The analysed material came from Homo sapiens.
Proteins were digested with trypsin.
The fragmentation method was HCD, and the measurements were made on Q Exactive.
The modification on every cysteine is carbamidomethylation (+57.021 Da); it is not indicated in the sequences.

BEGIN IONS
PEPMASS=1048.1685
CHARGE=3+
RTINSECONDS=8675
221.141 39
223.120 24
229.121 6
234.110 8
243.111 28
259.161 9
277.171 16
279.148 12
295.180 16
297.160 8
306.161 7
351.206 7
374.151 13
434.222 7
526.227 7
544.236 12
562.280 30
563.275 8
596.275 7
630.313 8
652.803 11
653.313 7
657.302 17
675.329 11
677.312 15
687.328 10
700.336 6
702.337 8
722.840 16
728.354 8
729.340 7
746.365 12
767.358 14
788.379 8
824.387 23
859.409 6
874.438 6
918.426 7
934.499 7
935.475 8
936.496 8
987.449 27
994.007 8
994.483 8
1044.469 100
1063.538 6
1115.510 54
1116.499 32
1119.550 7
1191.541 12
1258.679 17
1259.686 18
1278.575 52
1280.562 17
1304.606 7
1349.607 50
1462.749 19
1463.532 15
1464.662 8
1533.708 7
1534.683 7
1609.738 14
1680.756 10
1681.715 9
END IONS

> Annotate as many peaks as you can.
306.161 -> y2+, 434.222 -> y3+, 562.280 -> y4+, 677.312 -> y5+, 824.387 -> y6+, 987.449 -> y7+, 1044.469 -> y8+, 1115.510 -> y9+, 1278.575 -> y10+, 1349.607 -> y11+, 1609.738 -> y13+, 243.111 -> b2+, 374.151 -> b3+, 675.329 -> b6+, 746.365 -> b7+, 1191.541 -> b11+, 1304.606 -> b12+, 1533.708 -> b15+, 1680.756 -> b16+, 722.840 -> y12-H2O++, 657.302 -> b6-H2O+, 728.354 -> b7-H2O+, 729.340 -> b7-NH3+

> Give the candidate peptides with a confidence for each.
NQMSTIAGDCLLSAAFIAYAGYFDQQMR
Confidence: very strong

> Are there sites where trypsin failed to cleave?
None were missed.

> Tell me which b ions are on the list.
b2, b3, b6, b7, b11, b12, b15 and b16.

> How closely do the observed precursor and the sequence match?
Calculated m/z: 1048.1525; error: +15.2 ppm.

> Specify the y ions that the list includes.
y2, y3, y4, y5, y6, y7, y8, y9, y10, y11 and y13.